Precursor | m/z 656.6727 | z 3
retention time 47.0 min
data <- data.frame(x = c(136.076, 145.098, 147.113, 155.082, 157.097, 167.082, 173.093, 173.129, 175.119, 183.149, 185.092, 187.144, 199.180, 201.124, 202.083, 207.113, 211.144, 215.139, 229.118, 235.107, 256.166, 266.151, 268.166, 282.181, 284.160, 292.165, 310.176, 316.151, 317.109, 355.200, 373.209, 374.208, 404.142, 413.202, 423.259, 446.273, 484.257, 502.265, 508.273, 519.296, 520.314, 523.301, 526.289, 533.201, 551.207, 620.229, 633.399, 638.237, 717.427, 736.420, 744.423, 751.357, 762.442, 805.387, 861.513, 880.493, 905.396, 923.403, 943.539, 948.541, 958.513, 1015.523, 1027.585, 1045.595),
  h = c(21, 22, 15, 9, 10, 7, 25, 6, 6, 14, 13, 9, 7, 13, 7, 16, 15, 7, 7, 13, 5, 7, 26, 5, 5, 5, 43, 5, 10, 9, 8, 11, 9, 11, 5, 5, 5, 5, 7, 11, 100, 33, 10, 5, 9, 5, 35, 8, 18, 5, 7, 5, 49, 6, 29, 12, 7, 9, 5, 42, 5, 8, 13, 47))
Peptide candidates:
1) ATLSFSDNSPSVELPIYK [99%]
Modifications: none; Molecular formula: C89H138N20O30; Precursor error: +3.8 ppm; Share of listed intensity explained: 83%; Bond coverage: 11 of 17; Precursor neutral mass: 1966.996 Da
Peaks accounted for: 136.076 Y immonium | 145.098 a2 | 147.113 y1 | 155.082 b2-H2O | 157.097 internal-SP-CO | 167.082 internal-SP-H2O | 173.093 b2 | 173.129 internal-LS-CO | 183.149 internal-LP-CO | 185.092 internal-SP | 187.144 internal-TL-CO | 201.124 internal-LS | 202.083 internal-NS | 207.113 internal-SF-CO | 211.144 internal-LP | 215.139 internal-TL | 229.118 internal-VE | 235.107 internal-SF | 266.151 internal-PSV-H2O | 268.166 b3-H2O | 284.160 internal-PSV | 292.165 y2-H2O | 310.176 y2 | 316.151 internal-SVE | 317.109 internal-SDN | 355.200 b4-H2O | 373.209 b4 | 374.208 internal-PIY | 404.142 internal-SDNS | 413.202 internal-PSVE | 423.259 y3 | 502.265 b5-H2O | 520.314 y4 | 523.301 y9^2 | 526.289 internal-PSVEL | 633.399 y5 | 762.442 y6 | 861.513 y7 | 905.396 b9-H2O | 948.541 y8 | 1027.585 y9-H2O | 1045.595 y9

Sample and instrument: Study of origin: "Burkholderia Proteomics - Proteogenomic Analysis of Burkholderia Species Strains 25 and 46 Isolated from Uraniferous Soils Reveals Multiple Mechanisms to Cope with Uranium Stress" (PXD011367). The sample material stems from Burkholderia sp. H5.7(2011). The proteins were cleaved with trypsin. The instrument used was Q Exactive.